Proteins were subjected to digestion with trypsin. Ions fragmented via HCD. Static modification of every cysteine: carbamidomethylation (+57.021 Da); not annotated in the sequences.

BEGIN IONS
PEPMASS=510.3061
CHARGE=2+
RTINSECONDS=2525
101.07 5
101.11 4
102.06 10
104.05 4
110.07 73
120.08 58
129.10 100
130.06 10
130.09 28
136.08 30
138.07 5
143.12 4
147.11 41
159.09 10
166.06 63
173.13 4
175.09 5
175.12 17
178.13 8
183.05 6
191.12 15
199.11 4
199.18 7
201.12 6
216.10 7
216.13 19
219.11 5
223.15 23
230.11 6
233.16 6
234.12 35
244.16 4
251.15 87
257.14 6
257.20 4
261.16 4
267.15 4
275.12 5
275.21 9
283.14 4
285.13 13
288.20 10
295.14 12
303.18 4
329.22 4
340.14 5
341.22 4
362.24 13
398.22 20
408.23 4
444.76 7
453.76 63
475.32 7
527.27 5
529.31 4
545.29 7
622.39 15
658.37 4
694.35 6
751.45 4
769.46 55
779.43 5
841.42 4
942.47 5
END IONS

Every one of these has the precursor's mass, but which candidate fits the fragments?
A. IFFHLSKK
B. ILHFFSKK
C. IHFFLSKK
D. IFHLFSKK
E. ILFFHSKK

The peptide is IHFFLSKK (C).

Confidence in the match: 99%
Identified fragments:
y1 147.11
y2 275.21
y3 362.24
y4 475.32
y5 622.39
y6 769.46
y7++ 453.76
b2 251.15
b3 398.22
b4 545.29
b5 658.37
y1-H2O 129.10
y1-NH3 130.09
y2-H2O 257.20
y6-H2O 751.45
y7-H2O++ 444.76
a2 223.15
int LS-CO 173.13
int LS 201.12
int SK 216.13
int FL-CO 233.16
int HF-CO 257.14
int FL 261.16
int FF-CO 267.15
int HF 285.13
int FF 295.14
int LSK 329.22
int FFL 408.23
imm. K 101.11
imm. H 110.07
imm. F 120.08